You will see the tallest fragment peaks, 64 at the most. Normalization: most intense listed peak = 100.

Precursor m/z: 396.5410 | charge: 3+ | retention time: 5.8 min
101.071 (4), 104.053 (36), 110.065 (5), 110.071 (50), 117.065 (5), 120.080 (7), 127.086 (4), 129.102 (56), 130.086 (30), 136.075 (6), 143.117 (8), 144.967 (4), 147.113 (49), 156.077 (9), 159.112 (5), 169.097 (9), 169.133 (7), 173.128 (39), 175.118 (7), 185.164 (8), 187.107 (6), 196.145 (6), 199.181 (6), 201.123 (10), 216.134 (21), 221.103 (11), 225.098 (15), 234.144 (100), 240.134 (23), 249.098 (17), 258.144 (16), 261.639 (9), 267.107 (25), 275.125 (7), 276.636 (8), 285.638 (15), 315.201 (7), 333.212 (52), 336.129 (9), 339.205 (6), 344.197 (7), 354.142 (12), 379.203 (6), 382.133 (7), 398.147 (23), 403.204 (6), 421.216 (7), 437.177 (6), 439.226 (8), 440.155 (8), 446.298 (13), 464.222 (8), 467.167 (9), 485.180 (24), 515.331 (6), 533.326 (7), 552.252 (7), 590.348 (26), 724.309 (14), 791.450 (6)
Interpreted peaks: 147.113 [y1], 234.144 [y2], 333.212 [y3], 446.298 [y4], 533.326 [y5], 590.348 [y6], 398.147 [b3], 485.180 [b4], 129.102 [y1-H2O], 130.086 [y1-NH3], 216.134 [y2-H2O], 315.201 [y3-H2O], 467.167 [b4-H2O], 724.309 [b7-H2O], 159.112 [int VS-CO], 169.097 [int VS-H2O], 173.128 [int SI-CO], 187.107 [int VS], 201.123 [int SI], 225.098 [int HS], 240.134 [int SIG-H2O], 249.098 [int EH-H2O], 258.144 [int SIG], 267.107 [int EH], 336.129 [int EHS-H2O], 354.142 [int EHS], 104.053 [immonium M], 110.071 [immonium H]
Interpretation: MEHSIGSIVSK
Reliability: 99%
Modified residues: none | Formula: C50H86N14O17S | Explained intensity: 76% | Cleavages seen: 8 of 10 | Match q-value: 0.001

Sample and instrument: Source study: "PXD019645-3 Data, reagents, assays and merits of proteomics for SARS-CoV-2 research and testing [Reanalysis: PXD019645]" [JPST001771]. Conditions of this sample: material: cells. Digested with trypsin. Which instrument? Orbitrap Fusion Lumos.